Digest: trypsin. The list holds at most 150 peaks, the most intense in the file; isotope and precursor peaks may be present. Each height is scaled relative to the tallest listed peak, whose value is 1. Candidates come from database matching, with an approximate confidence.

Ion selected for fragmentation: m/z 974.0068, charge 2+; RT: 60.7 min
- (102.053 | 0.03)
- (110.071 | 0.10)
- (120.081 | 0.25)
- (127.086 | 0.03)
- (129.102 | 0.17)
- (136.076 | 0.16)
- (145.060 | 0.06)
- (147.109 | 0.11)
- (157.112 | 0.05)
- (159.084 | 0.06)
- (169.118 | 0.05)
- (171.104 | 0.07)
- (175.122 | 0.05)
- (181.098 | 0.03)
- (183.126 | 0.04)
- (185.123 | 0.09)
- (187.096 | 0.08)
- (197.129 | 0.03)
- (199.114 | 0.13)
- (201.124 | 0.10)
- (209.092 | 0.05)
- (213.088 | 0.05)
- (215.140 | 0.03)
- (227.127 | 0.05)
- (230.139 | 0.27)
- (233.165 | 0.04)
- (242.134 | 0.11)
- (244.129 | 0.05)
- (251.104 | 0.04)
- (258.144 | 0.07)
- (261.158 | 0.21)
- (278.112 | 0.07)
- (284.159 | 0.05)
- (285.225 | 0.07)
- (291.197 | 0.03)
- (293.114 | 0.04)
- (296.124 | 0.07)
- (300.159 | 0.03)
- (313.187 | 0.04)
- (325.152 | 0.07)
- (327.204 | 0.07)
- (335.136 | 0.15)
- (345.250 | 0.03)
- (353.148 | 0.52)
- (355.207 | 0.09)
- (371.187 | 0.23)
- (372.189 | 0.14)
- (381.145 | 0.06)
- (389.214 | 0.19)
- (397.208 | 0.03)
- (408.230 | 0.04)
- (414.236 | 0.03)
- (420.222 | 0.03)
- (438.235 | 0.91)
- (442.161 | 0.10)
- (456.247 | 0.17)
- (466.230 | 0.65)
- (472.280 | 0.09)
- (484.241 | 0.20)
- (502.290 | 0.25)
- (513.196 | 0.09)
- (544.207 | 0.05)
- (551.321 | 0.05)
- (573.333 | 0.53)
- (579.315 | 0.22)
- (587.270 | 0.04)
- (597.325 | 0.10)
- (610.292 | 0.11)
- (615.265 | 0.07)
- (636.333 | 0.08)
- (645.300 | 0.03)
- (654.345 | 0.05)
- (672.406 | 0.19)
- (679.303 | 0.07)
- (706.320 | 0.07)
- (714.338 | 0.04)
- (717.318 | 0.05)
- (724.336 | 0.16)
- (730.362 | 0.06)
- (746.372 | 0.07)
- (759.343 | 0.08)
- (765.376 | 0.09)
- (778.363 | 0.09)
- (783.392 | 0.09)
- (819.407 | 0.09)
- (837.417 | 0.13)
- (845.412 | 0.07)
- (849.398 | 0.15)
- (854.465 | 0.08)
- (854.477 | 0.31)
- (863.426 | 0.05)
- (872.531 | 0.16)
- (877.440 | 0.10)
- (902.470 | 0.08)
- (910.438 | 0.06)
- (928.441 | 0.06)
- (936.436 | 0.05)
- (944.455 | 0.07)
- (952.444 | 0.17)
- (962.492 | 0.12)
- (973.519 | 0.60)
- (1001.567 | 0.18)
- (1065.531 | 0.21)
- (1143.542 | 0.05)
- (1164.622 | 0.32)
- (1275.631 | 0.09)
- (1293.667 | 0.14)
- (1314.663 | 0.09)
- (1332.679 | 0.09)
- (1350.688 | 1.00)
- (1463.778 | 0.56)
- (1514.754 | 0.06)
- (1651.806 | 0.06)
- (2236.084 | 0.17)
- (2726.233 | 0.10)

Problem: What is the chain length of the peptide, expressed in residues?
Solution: 18 residues long.

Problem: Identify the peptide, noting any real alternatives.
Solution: EPSGIIGEYESLVAIQNK
Confidence: near certain, 99%

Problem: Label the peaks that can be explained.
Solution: a1 = 102.05, y1-18 = 129.10, Y immonium = 136.08, internal SG = 145.06, internal SL = 201.12, b2-18 = 209.09, y2-17 = 244.13, internal SGI = 258.14, y2 = 261.16, internal EY = 293.11, b3-18 = 296.12, internal AIQ = 313.19, b4-18 = 353.15, y3 = 389.21, a5 = 456.25, b5-18 = 466.23, b5 = 484.24, y4 = 502.29, y5 = 573.33, b6-18 = 579.32, b6 = 597.33, b7-18 = 636.33, b7 = 654.35, y6 = 672.41, b8-18 = 765.38, b8 = 783.39, y8 = 872.53, b9-18 = 928.44, y9 = 1001.57, y10 = 1164.62, b12 = 1275.63, y11 = 1293.67, y12-18 = 1332.68, y12 = 1350.69, y13 = 1463.78

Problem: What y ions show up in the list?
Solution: y2, y3, y4, y5, y6, y8, y9, y10, y11, y12 and y13.